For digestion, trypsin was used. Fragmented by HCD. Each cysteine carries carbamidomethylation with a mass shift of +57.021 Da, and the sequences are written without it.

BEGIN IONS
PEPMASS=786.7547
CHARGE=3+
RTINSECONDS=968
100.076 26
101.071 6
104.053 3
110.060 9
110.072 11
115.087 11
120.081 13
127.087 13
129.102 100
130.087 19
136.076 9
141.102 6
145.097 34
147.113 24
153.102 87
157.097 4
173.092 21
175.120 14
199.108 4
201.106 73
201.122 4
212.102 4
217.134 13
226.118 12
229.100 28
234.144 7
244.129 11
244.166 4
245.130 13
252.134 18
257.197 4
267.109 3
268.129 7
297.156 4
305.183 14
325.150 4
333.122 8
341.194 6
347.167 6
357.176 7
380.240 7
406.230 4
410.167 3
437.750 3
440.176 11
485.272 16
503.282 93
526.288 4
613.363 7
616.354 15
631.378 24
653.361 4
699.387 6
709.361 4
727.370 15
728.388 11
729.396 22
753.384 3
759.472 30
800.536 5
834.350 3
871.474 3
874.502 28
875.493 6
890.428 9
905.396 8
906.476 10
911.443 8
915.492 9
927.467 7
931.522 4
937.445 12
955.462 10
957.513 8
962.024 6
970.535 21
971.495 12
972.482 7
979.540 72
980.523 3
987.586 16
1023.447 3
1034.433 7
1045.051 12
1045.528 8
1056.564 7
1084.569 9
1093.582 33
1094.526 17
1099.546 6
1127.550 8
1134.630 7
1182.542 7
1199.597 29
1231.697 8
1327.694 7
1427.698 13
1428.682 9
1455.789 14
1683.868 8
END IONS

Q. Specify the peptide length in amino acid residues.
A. 22 residues long.

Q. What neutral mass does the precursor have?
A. 2357.242 Da; that is (m/z − 1.00728) times 3.

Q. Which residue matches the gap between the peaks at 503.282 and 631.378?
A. Observed difference: 128.096. Matching residue: lysine (K). Residue mass: 128.095.

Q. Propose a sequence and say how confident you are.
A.
1. ATPMPSRPSTTPFIDKKPTSAK - 99%

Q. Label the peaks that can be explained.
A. 147.113 -> y1, 305.183 -> y3, 406.230 -> y4, 503.282 -> y5, 631.378 -> y6, 759.472 -> y7, 380.240 -> y7²⁺, 874.502 -> y8, 437.750 -> y8²⁺, 987.586 -> y9, 1231.697 -> y11, 616.354 -> y11²⁺, 979.540 -> y18²⁺, 1045.051 -> y19²⁺, 1093.582 -> y20²⁺, 729.396 -> y20³⁺, 173.092 -> b2, 1127.550 -> b11, 129.102 -> y1-H2O, 130.087 -> y1-NH3, 201.122 -> y2-NH3, 485.272 -> y5-H2O, 613.363 -> y6-H2O, 970.535 -> y18-H2O²⁺, 1084.569 -> y20-H2O²⁺, 252.134 -> b3-H2O, 145.097 -> a2, 341.194 -> internal-PSR, 357.176 -> internal-PTSA, 104.053 -> immonium M, 120.081 -> immonium F